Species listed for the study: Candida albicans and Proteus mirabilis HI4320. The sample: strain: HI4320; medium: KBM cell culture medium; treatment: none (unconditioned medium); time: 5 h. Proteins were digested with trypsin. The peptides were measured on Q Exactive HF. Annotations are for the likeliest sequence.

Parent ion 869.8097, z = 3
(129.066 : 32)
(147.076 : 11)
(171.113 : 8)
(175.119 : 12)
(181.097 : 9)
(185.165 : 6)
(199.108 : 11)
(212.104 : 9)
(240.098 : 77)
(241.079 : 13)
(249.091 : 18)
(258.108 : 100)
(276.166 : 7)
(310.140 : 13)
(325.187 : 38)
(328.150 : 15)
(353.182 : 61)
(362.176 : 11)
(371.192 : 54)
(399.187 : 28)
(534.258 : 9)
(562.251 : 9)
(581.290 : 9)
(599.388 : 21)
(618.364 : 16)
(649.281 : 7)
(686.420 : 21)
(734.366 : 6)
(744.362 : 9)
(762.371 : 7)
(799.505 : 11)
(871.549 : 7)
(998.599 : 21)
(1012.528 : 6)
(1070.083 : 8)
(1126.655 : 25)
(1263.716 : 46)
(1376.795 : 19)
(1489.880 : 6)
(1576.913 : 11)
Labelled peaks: 171.113 internal-PT-CO, 175.119 y1, 181.097 internal-PT-H2O, 199.108 internal-PT, 240.098 b2-H2O, 241.079 b2-NH3, 258.108 b2, 276.166 y2, 310.140 internal-PTE-H2O, 328.150 internal-PTE, 353.182 b3-H2O, 371.192 b3, 399.187 internal-PTEA, 562.251 internal-PTEAY, 599.388 y5, 649.281 internal-PTEAYS, 686.420 y6, 799.505 y7, 998.599 y9, 1126.655 y10, 1263.716 y11, 1376.795 y12, 1489.880 y13, 1576.913 y14
Rank 1: EQLVPTEAYSLIHQQALSPLLTR
Certainty: 99%
Calculated mass: 2606.4068 Da
Share of listed intensity explained: 75%
Backbone bonds with an ion: 13 of 22
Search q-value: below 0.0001
Neutral mass: 2606.407 Da